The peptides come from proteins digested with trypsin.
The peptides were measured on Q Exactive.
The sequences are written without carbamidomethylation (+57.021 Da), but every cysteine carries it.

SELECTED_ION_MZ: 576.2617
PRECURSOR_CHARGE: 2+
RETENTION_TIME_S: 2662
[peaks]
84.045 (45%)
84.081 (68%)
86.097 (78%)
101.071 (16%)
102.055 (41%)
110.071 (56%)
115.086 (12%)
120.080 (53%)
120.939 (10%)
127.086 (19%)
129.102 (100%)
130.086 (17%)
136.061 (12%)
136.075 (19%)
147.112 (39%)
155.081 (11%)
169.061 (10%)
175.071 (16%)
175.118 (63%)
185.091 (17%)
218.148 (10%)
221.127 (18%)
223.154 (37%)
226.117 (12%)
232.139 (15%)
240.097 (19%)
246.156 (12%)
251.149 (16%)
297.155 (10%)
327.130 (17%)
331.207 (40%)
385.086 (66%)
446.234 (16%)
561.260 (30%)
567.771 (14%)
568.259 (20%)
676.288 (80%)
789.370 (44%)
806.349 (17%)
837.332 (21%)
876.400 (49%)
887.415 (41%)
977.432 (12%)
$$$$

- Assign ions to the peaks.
  y1 +R (175.12); y2 +G (232.14); y3 +V (331.21); y4 +D (446.23); y5 +D (561.26); y6 +D (676.29); y7 +I (789.37); y8 +S (876.40); b2 +SS (175.07); Imm-L/I (86.10)

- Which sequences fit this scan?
  SSTSIDDDVGR
Certainty: almost certain
Alternative assignments: none found

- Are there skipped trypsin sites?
  Zero missed sites.